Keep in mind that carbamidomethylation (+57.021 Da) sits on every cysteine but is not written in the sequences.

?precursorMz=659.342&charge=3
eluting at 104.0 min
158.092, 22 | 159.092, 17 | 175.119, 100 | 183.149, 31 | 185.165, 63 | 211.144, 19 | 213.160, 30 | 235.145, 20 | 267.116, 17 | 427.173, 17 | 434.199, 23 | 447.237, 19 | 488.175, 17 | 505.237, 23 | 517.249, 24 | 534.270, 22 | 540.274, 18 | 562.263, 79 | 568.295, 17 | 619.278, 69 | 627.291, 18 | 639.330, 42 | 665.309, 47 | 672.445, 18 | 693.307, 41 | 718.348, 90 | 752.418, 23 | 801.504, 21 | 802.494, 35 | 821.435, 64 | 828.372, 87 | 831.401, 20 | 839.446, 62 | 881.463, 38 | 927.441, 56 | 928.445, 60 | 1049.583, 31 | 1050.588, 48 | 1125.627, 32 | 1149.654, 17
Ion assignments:
y1+ +R: 175.119
y4+ +N[Ammonia-loss]YV: 534.270
y5+ +M: 665.309
y6+ +Y: 828.372
y7+ +V: 927.441
b2+ +IV: 213.160
b5+ +SMH: 568.295
b6+ +A: 639.330
b7+ +L: 752.418
b8+ +S: 839.446
b10+ +PI: 1049.583
y1-NH3+: 158.092
b8-H2O+: 821.435
a2+: 185.165
internal PI-CO: 183.149
internal PI: 211.144
internal SMHA: 427.173
y7+ isotope: 928.445
Leading candidate: IVSMHALSPIVYMN[Ammonia-loss]YVR (70%)
Measured neutral mass: 1975.004 Da

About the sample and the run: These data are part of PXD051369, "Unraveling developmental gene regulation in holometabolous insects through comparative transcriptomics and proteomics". Organism: Bombyx mori. Conditions of this sample: material: whole animal; time: egg, freshly laid (white); stage: egg. Digested with trypsin. Precursors were fragmented using HCD; instrument: Orbitrap Exploris 480.